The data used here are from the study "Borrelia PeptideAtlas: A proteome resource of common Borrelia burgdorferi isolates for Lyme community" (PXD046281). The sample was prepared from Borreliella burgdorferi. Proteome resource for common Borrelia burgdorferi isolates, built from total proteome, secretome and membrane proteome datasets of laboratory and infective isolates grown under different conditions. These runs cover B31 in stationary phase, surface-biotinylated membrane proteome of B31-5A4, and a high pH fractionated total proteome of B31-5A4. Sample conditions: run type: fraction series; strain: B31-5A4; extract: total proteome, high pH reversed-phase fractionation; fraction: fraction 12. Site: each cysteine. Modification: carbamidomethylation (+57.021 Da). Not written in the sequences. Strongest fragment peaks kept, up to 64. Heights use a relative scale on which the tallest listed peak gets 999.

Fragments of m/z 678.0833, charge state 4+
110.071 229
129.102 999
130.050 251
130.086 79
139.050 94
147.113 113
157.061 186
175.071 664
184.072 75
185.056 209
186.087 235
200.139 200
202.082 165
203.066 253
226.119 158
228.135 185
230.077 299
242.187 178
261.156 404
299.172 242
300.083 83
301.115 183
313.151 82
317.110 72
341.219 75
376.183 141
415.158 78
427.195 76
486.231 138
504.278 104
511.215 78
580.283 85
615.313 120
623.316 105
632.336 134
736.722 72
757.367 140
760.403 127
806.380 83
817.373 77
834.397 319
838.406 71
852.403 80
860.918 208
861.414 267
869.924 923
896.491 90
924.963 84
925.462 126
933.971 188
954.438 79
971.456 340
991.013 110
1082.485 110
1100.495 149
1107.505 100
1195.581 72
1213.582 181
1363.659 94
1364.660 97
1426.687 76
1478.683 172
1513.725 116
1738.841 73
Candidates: {"DSNNAN(+0.98)ILKPQSNVLEHSDQKDNK": "50%", "DSNN(+0.98)ANILKPQSNVLEHSDQKDNK": "30%", "DSN(+0.98)NANILKPQSNVLEHSDQKDNK": "15%"}
Explained peaks, taking the likeliest candidate:
110.071 immonium H
129.102 y1-H2O
130.086 y1-NH3
147.113 y1
175.071 a2
184.072 SN-H2O internal
185.056 b2-H2O
186.087 NA internal
202.082 SN internal
203.066 b2
226.119 PQ internal
230.077 DN internal
242.187 LK internal
261.156 y2
300.083 b3-NH3
301.115 NAN(+0.98) internal
313.151 PQS internal
317.110 b3
376.183 y3
415.158 NNAN(+0.98) internal
427.195 PQSN internal
486.231 QKDN internal
504.278 y4
580.283 y15^3
615.313 y5-NH3
632.336 y5
736.722 y19^3
757.367 y13^2
817.373 y7-NH3
834.397 y7
861.414 b16-NH3^2
924.963 y16-H2O^2
925.462 y16-NH3^2
933.971 y16^2
1082.485 y9-H2O
1100.495 y9
1195.581 y10-H2O
1213.582 y10
1426.687 y12
1513.725 y13